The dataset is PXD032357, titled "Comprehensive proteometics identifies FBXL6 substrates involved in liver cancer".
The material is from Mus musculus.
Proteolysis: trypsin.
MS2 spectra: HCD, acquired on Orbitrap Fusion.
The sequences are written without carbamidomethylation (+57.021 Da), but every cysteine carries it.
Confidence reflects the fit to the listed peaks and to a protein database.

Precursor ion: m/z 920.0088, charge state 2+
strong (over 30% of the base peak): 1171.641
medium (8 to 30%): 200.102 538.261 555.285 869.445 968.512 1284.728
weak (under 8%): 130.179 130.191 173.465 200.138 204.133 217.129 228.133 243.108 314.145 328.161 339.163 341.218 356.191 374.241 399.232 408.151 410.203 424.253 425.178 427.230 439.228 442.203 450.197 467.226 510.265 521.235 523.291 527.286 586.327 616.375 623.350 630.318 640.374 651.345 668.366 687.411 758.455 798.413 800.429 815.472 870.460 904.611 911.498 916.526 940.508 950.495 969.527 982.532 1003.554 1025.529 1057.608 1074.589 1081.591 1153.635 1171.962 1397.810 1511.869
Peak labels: [(204.13, "y2 +GK"), (374.24, "y4 +AV"), (616.38, "y5 +K(gg)"), (687.41, "y6 +A"), (758.46, "y7 +A"), (815.47, "y8 +G"), (916.53, "y9 +T"), (1003.55, "y10 +S"), (1074.59, "y11 +A"), (1171.64, "y12 +P"), (586.33, "y12²⁺"), (1284.73, "y13 +I"), (1397.81, "y14 +I"), (1511.87, "y15 +N"), (200.10, "b3 +GAA"), (328.16, "b4 +Q"), (442.20, "b5 +N"), (555.29, "b6 +I"), (668.37, "b7 +I"), (1153.64, "y12-H2O"), (425.18, "b5-NH3"), (538.26, "b6-NH3"), (651.35, "b7-NH3"), (640.37, "a7"), (911.50, "precursor-NH3²⁺"), (200.14, "NI-CO internal"), (228.13, "NI internal"), (243.11, "QN internal"), (314.15, "AQN internal"), (341.22, "NII internal"), (356.19, "QNI internal"), (427.23, "AQNI internal")]
Call: GAAQNIIPASTGAAK(gg)AVGK
How sure: 0.99
Modified residues: a diglycine remnant of ubiquitin on K15
Monoisotopic mass: 1838.0010 Da
Mass error: +1.1 ppm
Bonds covered: 14 of 18
Measured neutral mass: 1838.003 Da